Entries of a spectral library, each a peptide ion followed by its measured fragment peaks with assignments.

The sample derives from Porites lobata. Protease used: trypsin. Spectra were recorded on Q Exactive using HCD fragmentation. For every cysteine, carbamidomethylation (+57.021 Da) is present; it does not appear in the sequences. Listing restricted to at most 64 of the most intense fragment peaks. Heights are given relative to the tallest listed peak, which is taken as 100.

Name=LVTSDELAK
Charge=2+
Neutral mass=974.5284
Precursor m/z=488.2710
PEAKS
Peak: 70.066 / 13 | Peak: 72.081 / 36 <V immonium>
Peak: 74.061 / 4 <T immonium> | Peak: 84.045 / 6 <E-H2O immonium>
Peak: 84.081 / 6 <K-NH3 immonium> | Peak: 86.097 / 100 <L/I immonium>
Peak: 88.040 / 4 <D immonium> | Peak: 89.071 / 3
Peak: 97.393 / 3 | Peak: 101.071 / 3
Peak: 102.055 / 5 <E immonium> | Peak: 110.071 / 3
Peak: 120.081 / 14 | Peak: 126.055 / 4
Peak: 129.066 / 3 | Peak: 129.102 / 9 <y_1-H2O>
Peak: 130.086 / 6 <y_1-NH3> | Peak: 136.076 / 8
Peak: 147.076 / 2 | Peak: 147.113 / 12 <y_1>
Peak: 157.133 / 3 | Peak: 172.071 / 5
Peak: 175.119 / 9 | Peak: 185.165 / 66 <a_2>
Peak: 186.087 / 9 | Peak: 187.108 / 10
Peak: 187.144 / 3 | Peak: 197.128 / 5
Peak: 199.180 / 6 | Peak: 200.139 / 4 <y_2-H2O>
Peak: 201.123 / 4 <y_2-NH3> | Peak: 213.160 / 17 <b_2>
Peak: 215.139 / 15 <internal EL-CO> | Peak: 216.098 / 2
Peak: 218.149 / 5 <y_2> | Peak: 226.118 / 3
Peak: 227.175 / 3 | Peak: 228.135 / 5
Peak: 229.118 / 4 | Peak: 231.170 / 4
Peak: 240.098 / 4 | Peak: 242.149 / 5
Peak: 243.134 / 8 <internal EL> | Peak: 244.092 / 4
Peak: 244.129 / 4 | Peak: 244.165 / 3
Peak: 251.068 / 4 | Peak: 258.108 / 4
Peak: 260.197 / 4 | Peak: 261.156 / 17
Peak: 304.161 / 4 | Peak: 311.171 / 3
Peak: 331.234 / 3 <y_3> | Peak: 339.166 / 4
Peak: 342.669 / 4 | Peak: 433.155 / 2 <internal TSDE>
Peak: 460.276 / 3 <y_4> | Peak: 518.295 / 5
Peak: 565.274 / 3 | Peak: 662.333 / 6 <y_6>
Peak: 732.425 / 6 | Peak: 763.382 / 28 <y_7>
Peak: 861.463 / 3 | Peak: 862.449 / 3 <y_8>
$$$$
Assignment confidence: high

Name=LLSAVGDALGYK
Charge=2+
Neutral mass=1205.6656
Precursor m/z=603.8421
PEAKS
Peak: 84.081 / 4 <K-NH3 immonium> | Peak: 86.097 / 100 <L/I immonium>
Peak: 97.395 / 7 | Peak: 120.081 / 21
Peak: 129.102 / 6 <y_1-H2O> | Peak: 130.086 / 4 <y_1-NH3>
Peak: 131.081 / 6 <internal SA-CO> | Peak: 136.076 / 10 <Y immonium>
Peak: 147.113 / 9 <y_1> | Peak: 159.076 / 15 <internal SA>
Peak: 159.092 / 4 | Peak: 166.086 / 3
Peak: 169.134 / 4 | Peak: 173.128 / 4 <internal LS-CO>
Peak: 175.119 / 6 | Peak: 178.053 / 6
Peak: 187.071 / 9 <internal DA> | Peak: 187.144 / 5
Peak: 197.128 / 8 | Peak: 199.180 / 71 <a_2>
Peak: 201.123 / 8 <internal LS> | Peak: 210.025 / 4
Peak: 211.144 / 4 | Peak: 213.160 / 5
Peak: 215.139 / 5 | Peak: 227.175 / 27 <b_2>
Peak: 229.118 / 3 | Peak: 233.165 / 4
Peak: 242.150 / 4 <internal ALG> | Peak: 244.092 / 8 <internal GDA>
Peak: 251.067 / 5 | Peak: 254.150 / 5
Peak: 258.091 / 5 | Peak: 258.144 / 3 <internal SAV>
Peak: 261.159 / 3 | Peak: 263.139 / 10
Peak: 279.097 / 4 | Peak: 296.197 / 12 <b_3-H2O>
Peak: 310.176 / 3 <y_2> | Peak: 314.207 / 6 <b_3>
Peak: 327.130 / 11 | Peak: 342.202 / 7
Peak: 344.181 / 5 | Peak: 345.140 / 5
Peak: 352.166 / 5 | Peak: 367.198 / 10 <y_3>
Peak: 367.234 / 4 <b_4-H2O> | Peak: 378.166 / 10
Peak: 392.181 / 5 | Peak: 412.219 / 4
Peak: 478.266 / 4 | Peak: 480.282 / 6 <y_4>
Peak: 506.275 / 3 | Peak: 551.319 / 8 <y_5>
Peak: 591.351 / 6 | Peak: 676.382 / 11
Peak: 723.367 / 22 <y_7> | Peak: 747.417 / 19
Peak: 822.434 / 12 <y_8> | Peak: 860.502 / 4
Peak: 861.501 / 7 | Peak: 893.473 / 8 <y_9>
Peak: 980.504 / 38 <y_10> | Peak: 1093.583 / 3 <y_11>
$$$$
Assignment confidence: high

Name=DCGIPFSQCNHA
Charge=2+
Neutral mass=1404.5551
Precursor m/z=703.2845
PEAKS
Peak: 101.071 / 16 <Q immonium> | Peak: 102.055 / 9
Peak: 110.072 / 12 <H immonium> | Peak: 120.081 / 11 <F immonium>
Peak: 129.066 / 7 | Peak: 129.102 / 16
Peak: 130.086 / 8 | Peak: 133.061 / 17
Peak: 136.076 / 16 | Peak: 143.118 / 10
Peak: 147.113 / 17 | Peak: 159.076 / 6
Peak: 159.092 / 6 | Peak: 175.119 / 10
Peak: 178.053 / 12 | Peak: 185.056 / 12
Peak: 185.165 / 24 | Peak: 187.071 / 11
Peak: 195.113 / 7 | Peak: 197.129 / 15
Peak: 201.123 / 10 | Peak: 203.066 / 9
Peak: 210.025 / 39 | Peak: 213.123 / 24
Peak: 213.160 / 12 | Peak: 215.139 / 36
Peak: 217.134 / 6 | Peak: 225.123 / 9
Peak: 228.134 / 9 | Peak: 242.077 / 97
Peak: 243.134 / 12 | Peak: 244.093 / 11
Peak: 245.077 / 7 | Peak: 251.068 / 14
Peak: 276.065 / 39 <b_2> | Peak: 310.176 / 49
Peak: 332.109 / 7 | Peak: 333.086 / 100 <b_3>
Peak: 385.148 / 14 | Peak: 418.175 / 30 <a_4>
Peak: 446.171 / 8 <b_4> | Peak: 456.183 / 6
Peak: 459.139 / 8 | Peak: 480.703 / 10 <y_8^2+>
Peak: 501.189 / 7 <y_4> | Peak: 619.248 / 9
Peak: 644.284 / 7 | Peak: 647.202 / 18
Peak: 659.286 / 10 | Peak: 681.300 / 10
Peak: 686.244 / 9 | Peak: 716.279 / 12 <y_6>
Peak: 760.283 / 7 | Peak: 815.500 / 8
Peak: 849.357 / 6 | Peak: 862.351 / 6
Peak: 863.348 / 9 <y_7> | Peak: 871.350 / 10
Peak: 920.448 / 8 | Peak: 943.374 / 12 <y_8-NH3>
Peak: 960.399 / 83 <y_8> | Peak: 1096.543 / 9
Peak: 1162.427 / 6 <b_10-NH3> | Peak: 1163.424 / 7 <b_10-NH3 isotope>
$$$$
Assignment confidence: high